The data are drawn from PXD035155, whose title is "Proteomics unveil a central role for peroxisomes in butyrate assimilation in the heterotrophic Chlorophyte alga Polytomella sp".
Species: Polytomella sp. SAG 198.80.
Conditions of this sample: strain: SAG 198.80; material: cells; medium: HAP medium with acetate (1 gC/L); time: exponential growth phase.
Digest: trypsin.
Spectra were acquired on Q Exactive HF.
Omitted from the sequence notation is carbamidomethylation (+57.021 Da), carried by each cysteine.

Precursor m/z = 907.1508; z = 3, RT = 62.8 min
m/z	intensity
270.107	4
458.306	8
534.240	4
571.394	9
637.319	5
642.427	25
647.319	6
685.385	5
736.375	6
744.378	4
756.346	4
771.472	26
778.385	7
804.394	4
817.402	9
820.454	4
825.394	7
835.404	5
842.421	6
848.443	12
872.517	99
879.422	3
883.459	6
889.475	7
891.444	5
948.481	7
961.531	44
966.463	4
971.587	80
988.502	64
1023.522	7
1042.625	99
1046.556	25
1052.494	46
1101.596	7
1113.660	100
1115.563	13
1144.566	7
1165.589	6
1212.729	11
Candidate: VAMLSYSTLGSGAGPDVAAVTEAIAIVR
Assignment confidence: probable, 90%
PTMs: none; Theoretical neutral mass: 2718.4262 Da; Bonds covered: 10 of 27; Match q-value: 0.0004; Protein: Phosphate acetyltransferase (PPAR00522_LOCUS16379, A0A7S0VCB8); Neutral mass: 2718.431 Da; Order not fixed by the main ion series: V1-G10, S11-D16, A25-R28
Identified fragments: 458.306 (y4); 571.394 (y5); 642.427 (y6); 771.472 (y7); 872.517 (y8); 971.587 (y9); 1042.625 (y10); 1113.660 (y11); 1212.729 (y12); 1023.522 (b10); 647.319 (b6-H2O); 835.404 (b8-H2O); 948.481 (b9-H2O); 270.107 (GPD internal)